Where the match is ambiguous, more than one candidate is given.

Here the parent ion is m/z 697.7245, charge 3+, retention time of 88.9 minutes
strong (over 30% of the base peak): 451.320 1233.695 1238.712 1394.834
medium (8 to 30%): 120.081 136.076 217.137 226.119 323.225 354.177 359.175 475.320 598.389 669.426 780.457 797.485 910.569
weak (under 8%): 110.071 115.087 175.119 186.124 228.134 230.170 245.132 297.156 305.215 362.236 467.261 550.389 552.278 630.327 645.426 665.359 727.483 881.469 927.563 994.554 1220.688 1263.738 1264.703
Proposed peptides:
#1 MLNVTAPTPQQLQAFK(+304.21) (99%)
Elemental formula: C88[13C]7H156N22[15N]2O26S
Calculated mass: 2090.1519 Da
Precursor error: -0.1 ppm
Share of listed intensity explained: 42%
Bonds covered: 9 of 15
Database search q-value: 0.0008
Protein: non-specific serine/threonine protein kinase (Braf, A0ABK0LDY4)
Species: Rattus norvegicus
Order not fixed by the main ion series: M1-L2, V4-A6, P7-T8, P9-Q11
Identified fragments: 120.081 imm F | 217.137 a2 | 245.132 b2 | 305.215 cleaved tag | 354.177 int(PQQ) | 359.175 b3 | 451.320 y1 | 467.261 int(PQQL) | 552.278 int(PTPQQ) | 598.389 y2 | 630.327 b6 | 665.359 int(PTPQQL) | 669.426 y3 | 780.457 y4-NH3 | 797.485 y4 | 910.569 y5 | 1263.738 y8

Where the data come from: The specimen is from Rattus norvegicus. Conditions of this sample: material: hippocampus; time: young adult (8 weeks old at start); tmt mix: ethanol gavage and water gavage rats; fraction: 9. Proteolytic enzyme: trypsin. The mass spectrometer was Q Exactive HF.